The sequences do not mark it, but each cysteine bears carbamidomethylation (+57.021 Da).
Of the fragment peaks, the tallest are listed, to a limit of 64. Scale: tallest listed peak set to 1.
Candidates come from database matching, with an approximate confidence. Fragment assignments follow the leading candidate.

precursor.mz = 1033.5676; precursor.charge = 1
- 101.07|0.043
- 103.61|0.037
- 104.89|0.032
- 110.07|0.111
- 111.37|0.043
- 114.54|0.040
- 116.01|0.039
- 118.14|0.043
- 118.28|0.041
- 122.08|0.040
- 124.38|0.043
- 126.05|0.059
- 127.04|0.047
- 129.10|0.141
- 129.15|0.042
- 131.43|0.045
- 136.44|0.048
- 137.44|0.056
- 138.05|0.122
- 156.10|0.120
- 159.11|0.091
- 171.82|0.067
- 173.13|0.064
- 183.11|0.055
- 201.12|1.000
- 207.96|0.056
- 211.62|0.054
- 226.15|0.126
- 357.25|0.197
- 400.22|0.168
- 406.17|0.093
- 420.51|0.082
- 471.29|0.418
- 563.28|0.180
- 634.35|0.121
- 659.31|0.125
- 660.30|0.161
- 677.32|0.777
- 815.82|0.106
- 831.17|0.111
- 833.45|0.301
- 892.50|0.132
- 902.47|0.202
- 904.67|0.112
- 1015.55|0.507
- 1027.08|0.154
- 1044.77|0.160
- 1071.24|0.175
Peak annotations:
  357.25 y3 +PKL
  471.29 y4 +N
  634.35 y5 +Y
  833.45 y7 +AQ
  201.12 b2 +SL
  400.22 b4 +AQ
  563.28 b5 +Y
  677.32 b6 +N
  902.47 b8 +PK
  659.31 b6-H2O
  660.30 b6-NH3
  173.13 a2
  1015.55 precursor-H2O
  226.15 PK internal
  101.07 imm Q
Call: SLAQYNPKL (0.99)
Modified residues: none; Molecular formula: C47H76N12O14; Matched intensity: 63%; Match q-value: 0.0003; Measured neutral mass: 1032.560 Da; Residues whose order the peaks leave open: S1-L2, A3-Q4, P7-K8

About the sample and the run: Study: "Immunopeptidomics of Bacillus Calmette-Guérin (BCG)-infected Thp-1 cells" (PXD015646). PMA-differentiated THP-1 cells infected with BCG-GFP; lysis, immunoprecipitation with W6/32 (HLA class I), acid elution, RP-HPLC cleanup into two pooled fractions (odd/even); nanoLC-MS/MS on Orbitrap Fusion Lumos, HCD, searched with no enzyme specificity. Sample conditions: organism: Homo sapiens infected with Mycobacterium bovis BCG; strain: THP-1; material: macrophage-like cells (PMA-differentiated); treatment: infection with BCG-GFP; extract: HLA class I-bound peptides (W6/32 immunoprecipitation); fraction: pooled odd HPLC fractions. The peptides under study were measured in the absence of a protease digestion step. The measurements were made on Orbitrap Fusion Lumos.